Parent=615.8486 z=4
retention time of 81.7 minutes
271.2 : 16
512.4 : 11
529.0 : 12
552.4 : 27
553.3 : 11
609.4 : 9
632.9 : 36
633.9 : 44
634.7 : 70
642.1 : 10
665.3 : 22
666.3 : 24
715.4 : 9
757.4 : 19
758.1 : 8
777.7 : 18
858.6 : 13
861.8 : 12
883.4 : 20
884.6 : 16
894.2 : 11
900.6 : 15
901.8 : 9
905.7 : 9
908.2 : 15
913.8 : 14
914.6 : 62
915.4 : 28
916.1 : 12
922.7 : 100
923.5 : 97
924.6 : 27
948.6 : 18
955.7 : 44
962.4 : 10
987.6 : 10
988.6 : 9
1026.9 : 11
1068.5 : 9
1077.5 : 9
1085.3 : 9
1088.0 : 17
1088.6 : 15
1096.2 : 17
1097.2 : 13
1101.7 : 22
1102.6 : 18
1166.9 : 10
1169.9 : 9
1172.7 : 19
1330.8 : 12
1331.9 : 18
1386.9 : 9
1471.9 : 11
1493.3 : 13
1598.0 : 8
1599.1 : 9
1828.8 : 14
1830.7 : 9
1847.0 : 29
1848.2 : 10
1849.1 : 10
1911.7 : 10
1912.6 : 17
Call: RPLPALPVSEAPAPSPAPSPAPGRK
Confidence: confident, 99%
Modifications: none
Theoretical neutral mass: 2459.3649 Da
Error: +0.2 ppm
Matched intensity: 19%
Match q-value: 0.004
Source protein: Embryonal Fyn-associated substrate (Efs, Q64355)
Position in protein: 304-328
Species: Mus musculus
Precursor neutral mass: 2459.365 Da
Fragment annotation: 955.7 -> z20^2 | 552.4 -> c5 | 665.3 -> c6 | 883.4 -> c18^2 | 757.4 -> z16^2 | 948.6 -> c9 | 1096.2 -> z23^2 | 271.2 -> c2 | 861.8 -> c8 | 512.4 -> z5 | 609.4 -> z6 | 1077.5 -> c10 | 1598.0 -> c16

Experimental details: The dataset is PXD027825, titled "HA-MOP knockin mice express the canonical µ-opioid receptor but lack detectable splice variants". The sample was obtained from Mus musculus. Experimental condition: material: brain HA immunoprecipitate, HA-MOP gel band; genotype: HA-MOP knock-in (HA-tagged Oprm1); treatment: morphine; dose: 30 mg/kg i.p; time: 30 min; extract: anti-HA immunoprecipitation, in-gel tryptic digest. Digest: trypsin. Recorded with ETD fragmentation (instrument: LTQ Orbitrap Velos). Fragment masses are of low resolution, good to about 0.5 m/z.